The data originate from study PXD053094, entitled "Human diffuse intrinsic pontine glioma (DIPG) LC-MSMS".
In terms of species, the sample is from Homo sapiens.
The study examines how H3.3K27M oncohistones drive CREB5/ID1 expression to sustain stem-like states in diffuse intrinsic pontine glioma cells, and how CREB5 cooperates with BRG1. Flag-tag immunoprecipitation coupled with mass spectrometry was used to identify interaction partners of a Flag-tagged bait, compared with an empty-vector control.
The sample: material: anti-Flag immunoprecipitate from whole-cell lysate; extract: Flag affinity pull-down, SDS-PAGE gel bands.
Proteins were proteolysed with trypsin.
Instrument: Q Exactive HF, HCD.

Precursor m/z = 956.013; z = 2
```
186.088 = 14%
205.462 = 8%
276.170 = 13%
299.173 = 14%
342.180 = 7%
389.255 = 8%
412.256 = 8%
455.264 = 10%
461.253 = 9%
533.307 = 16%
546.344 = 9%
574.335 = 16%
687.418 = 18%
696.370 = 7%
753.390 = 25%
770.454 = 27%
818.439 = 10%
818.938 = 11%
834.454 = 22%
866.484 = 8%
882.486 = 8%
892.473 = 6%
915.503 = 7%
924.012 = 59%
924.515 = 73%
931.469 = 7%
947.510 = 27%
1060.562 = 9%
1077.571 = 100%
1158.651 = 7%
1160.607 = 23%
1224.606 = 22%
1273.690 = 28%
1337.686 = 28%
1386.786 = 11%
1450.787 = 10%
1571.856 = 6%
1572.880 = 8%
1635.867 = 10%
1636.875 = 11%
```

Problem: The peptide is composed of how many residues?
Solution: Number of residues: 17.

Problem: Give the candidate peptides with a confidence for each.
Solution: {"FKGQILM[Oxidation]PNIGYGSNKK": "99%"}

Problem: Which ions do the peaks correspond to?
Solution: internal GQ 186.088, b2 276.170, internal GQI 299.173, y3 389.255, internal GQIL 412.256, b4 461.253, y5 533.307, a5 546.344, b5 574.335, b6 687.418, y6 696.370, y7 753.390, b7-CH4SO 770.454, y15²⁺ 818.439, y15²⁺ iso1 818.938, b7 834.454, y8 866.484, y16²⁺ 882.486, p-CH4SO²⁺ 924.012, p-CH4SO²⁺ iso1 924.515, p-NH3²⁺ 947.510, y10-NH3 1060.562, y10 1077.571, b10 1158.651, y11-CH4SO 1160.607, y11 1224.606, y12-CH4SO 1273.690, y12 1337.686, y13-CH4SO 1386.786, y13 1450.787, y15-CH4SO 1571.856, y15 1635.867, y15 iso1 1636.875

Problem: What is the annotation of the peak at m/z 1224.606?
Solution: That peak, m/z 1224.606, is y11: the last 11 residues (MPNIGYGSNKK), charge 1+.

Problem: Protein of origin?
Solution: Large ribosomal subunit protein eL32 (RPL32, P62910), residues 49 to 65.